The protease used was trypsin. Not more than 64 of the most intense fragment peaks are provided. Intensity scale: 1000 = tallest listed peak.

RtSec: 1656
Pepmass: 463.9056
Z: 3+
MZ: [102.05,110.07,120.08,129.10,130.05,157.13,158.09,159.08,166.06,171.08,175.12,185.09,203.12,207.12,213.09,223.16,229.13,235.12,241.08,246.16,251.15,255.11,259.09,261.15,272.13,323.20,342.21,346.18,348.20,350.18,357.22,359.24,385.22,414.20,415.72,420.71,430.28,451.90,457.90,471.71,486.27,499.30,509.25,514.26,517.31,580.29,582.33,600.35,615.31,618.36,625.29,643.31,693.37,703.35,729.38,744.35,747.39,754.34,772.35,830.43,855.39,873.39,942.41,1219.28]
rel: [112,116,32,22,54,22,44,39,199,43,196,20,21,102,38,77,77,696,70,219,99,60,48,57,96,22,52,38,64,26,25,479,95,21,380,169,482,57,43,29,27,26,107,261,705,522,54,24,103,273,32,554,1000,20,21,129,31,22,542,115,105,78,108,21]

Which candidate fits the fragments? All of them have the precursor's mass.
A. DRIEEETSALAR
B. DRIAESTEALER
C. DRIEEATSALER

Answer: A
Matching the b and y ions to the spectrum gives 13 for A, 3 for B and 6 for C.

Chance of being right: 0.99
Fragment matches: 175.12 (y1); 246.16 (y2); 359.24 (y3); 430.28 (y4); 517.31 (y5); 618.36 (y6); 747.39 (y7); 272.13 (b2); 385.22 (b3); 514.26 (b4); 643.31 (b5); 772.35 (b6); 873.39 (b7); 158.09 (y1-NH3); 229.13 (y2-NH3); 342.21 (y3-NH3); 499.30 (y5-H2O); 600.35 (y6-H2O); 255.11 (b2-NH3); 625.29 (b5-H2O); 754.34 (b6-H2O); 855.39 (b7-H2O); 942.41 (b8-H2O); 471.71 (b8-H2O++); 357.22 (a3); 486.27 (a4); 615.31 (a5); 744.35 (a6); 457.90 (parent-H2O+++); 159.08 (internal-SA); 241.08 (internal-EE-H2O); 259.09 (internal-EE)